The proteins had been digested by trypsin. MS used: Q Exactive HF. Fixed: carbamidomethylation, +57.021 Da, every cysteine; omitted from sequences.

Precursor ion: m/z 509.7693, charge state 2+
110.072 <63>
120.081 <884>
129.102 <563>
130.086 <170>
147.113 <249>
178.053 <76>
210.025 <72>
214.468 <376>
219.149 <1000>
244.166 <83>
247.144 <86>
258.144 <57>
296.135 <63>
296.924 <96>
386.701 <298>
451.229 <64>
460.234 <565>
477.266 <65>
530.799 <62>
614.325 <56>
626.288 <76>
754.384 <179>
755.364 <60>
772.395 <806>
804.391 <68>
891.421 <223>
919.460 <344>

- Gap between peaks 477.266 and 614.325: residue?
  A residue mass of 137.059, that of histidine (H), matches the observed gap of 137.059.

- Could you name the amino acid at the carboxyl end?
  Lysine, symbol K.

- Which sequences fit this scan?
  VFGTHTTQK
Confidence: 0.99

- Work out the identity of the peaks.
  147.113 → y1
477.266 → y4
614.325 → y5
772.395 → y7
386.701 → y7++
919.460 → y8
460.234 → y8++
247.144 → b2
129.102 → y1-H2O
130.086 → y1-NH3
258.144 → y2-NH3
754.384 → y7-H2O
755.364 → y7-NH3
451.229 → y8-H2O++
219.149 → a2
296.135 → GTH internal
110.072 → imm H
120.081 → imm F